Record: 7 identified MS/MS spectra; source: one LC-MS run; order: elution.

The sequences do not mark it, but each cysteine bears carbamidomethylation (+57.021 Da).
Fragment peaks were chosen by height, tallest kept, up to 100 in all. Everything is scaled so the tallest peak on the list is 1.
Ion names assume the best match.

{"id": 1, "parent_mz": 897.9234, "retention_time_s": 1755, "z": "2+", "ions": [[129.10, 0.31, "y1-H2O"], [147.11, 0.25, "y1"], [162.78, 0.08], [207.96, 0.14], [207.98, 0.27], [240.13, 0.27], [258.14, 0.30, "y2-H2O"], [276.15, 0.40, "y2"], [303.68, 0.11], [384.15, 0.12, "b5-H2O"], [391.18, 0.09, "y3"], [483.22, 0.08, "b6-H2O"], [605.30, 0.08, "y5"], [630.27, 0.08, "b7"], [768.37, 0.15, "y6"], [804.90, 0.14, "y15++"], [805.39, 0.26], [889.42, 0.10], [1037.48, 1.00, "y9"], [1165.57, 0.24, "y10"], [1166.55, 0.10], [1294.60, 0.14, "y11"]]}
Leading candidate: ADGTGVEKPGDYTLDEK
Confidence in the match: 0.99

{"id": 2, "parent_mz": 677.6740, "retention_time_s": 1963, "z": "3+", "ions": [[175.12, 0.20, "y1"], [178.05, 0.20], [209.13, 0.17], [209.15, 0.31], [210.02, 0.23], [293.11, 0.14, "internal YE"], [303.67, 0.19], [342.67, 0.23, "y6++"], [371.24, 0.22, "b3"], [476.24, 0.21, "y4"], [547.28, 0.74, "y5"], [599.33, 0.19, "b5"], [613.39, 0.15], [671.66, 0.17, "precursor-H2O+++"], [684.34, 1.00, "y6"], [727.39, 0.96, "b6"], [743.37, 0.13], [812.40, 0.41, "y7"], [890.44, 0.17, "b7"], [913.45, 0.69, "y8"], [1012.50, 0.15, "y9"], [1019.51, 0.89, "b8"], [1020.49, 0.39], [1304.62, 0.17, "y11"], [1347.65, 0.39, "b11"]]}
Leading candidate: RLTPMQYEVTQHAATER
Confidence in the match: 0.99

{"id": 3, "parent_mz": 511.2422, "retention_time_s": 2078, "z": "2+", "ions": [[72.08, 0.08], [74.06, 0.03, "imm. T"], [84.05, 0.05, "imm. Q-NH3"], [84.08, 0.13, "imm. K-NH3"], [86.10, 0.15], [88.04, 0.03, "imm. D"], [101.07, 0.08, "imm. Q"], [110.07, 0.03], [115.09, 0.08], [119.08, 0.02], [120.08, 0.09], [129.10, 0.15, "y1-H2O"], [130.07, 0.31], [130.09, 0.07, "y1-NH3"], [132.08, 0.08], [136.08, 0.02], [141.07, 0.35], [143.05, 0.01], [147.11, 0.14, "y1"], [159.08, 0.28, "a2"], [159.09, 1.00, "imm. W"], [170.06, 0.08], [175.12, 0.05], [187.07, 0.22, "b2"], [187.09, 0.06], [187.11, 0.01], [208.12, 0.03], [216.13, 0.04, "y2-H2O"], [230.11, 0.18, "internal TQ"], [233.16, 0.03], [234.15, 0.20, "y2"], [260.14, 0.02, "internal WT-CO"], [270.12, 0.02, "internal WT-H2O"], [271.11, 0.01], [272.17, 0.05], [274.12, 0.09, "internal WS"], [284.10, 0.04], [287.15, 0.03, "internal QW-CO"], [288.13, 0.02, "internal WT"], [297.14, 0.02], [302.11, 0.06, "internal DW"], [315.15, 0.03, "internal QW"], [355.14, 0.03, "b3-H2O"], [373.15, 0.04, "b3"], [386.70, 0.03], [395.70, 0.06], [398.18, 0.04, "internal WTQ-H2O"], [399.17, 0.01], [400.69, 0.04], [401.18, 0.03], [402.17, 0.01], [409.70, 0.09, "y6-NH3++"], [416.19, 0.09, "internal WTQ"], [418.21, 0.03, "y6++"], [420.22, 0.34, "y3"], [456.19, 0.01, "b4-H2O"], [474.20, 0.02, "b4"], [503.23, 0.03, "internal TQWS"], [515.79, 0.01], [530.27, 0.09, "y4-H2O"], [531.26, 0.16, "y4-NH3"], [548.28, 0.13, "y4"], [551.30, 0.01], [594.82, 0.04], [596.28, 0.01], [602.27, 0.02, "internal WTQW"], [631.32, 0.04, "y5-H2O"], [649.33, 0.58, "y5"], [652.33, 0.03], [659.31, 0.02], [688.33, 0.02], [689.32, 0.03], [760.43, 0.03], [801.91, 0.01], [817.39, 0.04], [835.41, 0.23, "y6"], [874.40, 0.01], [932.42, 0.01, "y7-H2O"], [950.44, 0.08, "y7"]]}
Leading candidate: ADWTQWSK
Confidence in the match: 0.99

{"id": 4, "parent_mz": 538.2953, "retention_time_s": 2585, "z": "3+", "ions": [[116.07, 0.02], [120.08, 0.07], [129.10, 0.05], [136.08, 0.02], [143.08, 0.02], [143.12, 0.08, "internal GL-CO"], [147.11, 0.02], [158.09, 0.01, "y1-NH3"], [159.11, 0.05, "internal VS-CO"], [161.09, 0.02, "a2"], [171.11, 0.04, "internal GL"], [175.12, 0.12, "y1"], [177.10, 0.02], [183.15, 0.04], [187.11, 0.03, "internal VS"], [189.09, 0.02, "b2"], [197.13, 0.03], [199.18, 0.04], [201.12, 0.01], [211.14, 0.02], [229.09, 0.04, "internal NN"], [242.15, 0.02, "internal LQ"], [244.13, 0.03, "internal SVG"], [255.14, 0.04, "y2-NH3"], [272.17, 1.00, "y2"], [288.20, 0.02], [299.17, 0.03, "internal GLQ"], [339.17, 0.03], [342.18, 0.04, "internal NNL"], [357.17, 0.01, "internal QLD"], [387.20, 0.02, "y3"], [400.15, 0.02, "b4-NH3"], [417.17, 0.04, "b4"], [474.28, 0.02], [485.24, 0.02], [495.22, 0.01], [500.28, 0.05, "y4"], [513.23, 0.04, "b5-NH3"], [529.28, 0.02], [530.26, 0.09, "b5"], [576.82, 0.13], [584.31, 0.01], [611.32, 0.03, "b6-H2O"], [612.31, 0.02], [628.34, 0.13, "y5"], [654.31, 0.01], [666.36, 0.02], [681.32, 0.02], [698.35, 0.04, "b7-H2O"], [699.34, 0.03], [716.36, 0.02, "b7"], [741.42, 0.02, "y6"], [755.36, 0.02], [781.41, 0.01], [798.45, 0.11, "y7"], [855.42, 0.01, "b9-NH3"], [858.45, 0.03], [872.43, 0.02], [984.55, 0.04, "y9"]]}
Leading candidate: STNNLVSVGLQLDPR
Confidence in the match: 0.99

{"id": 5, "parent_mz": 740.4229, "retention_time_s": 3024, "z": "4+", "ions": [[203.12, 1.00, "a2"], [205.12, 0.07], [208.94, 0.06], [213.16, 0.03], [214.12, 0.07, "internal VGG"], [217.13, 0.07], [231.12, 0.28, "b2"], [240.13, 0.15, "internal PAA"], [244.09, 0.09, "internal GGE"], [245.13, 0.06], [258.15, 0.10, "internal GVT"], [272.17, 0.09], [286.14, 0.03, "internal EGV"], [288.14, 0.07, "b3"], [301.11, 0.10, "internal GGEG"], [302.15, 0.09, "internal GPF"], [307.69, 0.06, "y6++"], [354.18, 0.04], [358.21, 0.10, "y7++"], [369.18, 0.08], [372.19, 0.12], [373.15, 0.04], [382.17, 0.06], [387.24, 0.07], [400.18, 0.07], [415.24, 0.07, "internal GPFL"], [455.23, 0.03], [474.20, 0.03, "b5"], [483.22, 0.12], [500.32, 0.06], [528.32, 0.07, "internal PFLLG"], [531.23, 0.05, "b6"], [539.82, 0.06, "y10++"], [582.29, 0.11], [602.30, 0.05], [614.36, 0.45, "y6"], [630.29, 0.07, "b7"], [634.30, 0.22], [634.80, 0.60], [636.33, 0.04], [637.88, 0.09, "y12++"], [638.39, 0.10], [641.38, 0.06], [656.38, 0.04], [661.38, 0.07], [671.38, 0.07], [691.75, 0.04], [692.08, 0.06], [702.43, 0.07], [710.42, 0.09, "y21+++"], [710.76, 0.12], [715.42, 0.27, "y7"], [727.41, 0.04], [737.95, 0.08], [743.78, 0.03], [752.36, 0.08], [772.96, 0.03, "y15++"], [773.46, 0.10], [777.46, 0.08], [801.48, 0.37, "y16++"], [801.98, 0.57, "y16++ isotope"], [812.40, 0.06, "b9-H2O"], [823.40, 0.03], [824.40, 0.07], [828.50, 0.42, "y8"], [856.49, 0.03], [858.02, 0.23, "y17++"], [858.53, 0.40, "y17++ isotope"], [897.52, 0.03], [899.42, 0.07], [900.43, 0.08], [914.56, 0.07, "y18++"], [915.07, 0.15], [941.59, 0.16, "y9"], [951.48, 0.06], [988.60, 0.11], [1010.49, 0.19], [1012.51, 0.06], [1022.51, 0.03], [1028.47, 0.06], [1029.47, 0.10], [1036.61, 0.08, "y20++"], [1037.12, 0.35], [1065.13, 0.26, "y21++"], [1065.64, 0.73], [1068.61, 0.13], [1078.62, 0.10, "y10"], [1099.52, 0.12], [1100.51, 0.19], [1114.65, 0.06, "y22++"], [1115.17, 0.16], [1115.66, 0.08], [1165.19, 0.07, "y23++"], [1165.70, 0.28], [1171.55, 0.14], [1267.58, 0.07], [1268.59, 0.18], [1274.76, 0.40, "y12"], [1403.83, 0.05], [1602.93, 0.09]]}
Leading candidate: MVGGEGVTVGPFLLGAAKPVHILTPAATVR
Confidence in the match: 0.99

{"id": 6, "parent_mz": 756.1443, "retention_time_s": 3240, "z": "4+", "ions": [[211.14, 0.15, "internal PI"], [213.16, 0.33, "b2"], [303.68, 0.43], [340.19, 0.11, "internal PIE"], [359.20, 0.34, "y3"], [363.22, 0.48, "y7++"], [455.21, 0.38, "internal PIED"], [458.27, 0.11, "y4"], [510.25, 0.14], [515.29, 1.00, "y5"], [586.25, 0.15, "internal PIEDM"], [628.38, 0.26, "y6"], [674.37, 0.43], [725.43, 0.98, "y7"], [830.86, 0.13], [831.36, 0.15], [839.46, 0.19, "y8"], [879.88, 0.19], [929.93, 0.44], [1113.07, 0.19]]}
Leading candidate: IVPIEDMPYMADGRPADVVLNPLGVPSR
Confidence in the match: 0.90

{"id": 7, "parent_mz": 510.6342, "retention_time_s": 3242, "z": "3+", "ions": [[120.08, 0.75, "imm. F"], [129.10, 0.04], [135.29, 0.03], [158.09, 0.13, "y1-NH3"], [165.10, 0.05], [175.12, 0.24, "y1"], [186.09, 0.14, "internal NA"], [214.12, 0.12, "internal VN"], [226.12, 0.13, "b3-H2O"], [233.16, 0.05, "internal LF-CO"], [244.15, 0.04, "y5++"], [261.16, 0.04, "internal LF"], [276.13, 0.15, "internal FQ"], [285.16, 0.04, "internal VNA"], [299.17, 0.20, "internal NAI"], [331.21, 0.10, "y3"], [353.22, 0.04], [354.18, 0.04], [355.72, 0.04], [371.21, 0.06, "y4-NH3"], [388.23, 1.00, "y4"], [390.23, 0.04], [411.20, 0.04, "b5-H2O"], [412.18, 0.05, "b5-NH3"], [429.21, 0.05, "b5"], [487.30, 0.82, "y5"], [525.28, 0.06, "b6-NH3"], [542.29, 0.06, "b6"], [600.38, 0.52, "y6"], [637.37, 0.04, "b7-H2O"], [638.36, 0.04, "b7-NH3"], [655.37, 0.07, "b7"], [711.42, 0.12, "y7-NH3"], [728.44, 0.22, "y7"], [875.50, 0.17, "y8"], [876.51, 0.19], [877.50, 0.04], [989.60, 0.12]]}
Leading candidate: GSVNAILFQLVGGVR
Confidence in the match: 0.99

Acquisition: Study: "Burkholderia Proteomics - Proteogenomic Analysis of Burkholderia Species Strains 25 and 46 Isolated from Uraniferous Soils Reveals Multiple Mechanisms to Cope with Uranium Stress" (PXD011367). Organism(s): Burkholderia sp. H5.7(2011). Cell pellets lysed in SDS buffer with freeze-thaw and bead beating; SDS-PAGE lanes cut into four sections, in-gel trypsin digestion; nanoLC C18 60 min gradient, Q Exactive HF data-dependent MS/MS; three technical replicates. Sample details: strain: SRS-46; genome: SAMN08567954; material: cells; treatment: untreated (no uranium); dose: 0 µM uranium; time: 1 day; medium: 4 M medium with 0.04% yeast extract. Cleavage enzyme: trypsin.